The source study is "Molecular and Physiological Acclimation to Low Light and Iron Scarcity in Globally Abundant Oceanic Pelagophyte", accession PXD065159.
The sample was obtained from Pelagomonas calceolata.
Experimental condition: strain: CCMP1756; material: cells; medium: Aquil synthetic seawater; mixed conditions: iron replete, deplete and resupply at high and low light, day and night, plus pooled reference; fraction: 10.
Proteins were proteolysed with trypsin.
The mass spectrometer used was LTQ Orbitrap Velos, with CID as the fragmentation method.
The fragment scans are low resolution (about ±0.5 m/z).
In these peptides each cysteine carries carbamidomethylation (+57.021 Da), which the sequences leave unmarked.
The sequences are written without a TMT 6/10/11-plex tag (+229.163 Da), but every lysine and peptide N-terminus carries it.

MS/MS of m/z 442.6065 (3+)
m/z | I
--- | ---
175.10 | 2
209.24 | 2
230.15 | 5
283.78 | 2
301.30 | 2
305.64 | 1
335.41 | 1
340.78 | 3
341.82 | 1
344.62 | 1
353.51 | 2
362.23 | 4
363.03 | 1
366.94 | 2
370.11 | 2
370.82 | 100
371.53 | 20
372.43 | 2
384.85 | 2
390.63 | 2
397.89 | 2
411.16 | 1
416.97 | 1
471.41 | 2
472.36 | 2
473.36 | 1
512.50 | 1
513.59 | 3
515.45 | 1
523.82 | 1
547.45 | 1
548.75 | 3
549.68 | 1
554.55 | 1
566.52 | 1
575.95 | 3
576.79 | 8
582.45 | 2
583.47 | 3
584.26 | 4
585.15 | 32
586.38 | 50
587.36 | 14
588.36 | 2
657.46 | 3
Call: AAVDAHKR
Confidence in the match: very high
Other contenders: n/a
Calculated mass: 1324.7981 Da
Precursor error: -0.3 ppm
Explained intensity: 57%
Bonds covered: 4 of 7
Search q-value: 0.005
Precursor neutral mass: 1324.798 Da
Order not shown by the fragments: A2-D4, H6-K7
Fragment annotation: y1 = 175.10, y4(2+) = 370.82, y7(2+) = 513.59, b4 = 586.38, b5 = 657.46, b4 M+1 = 587.36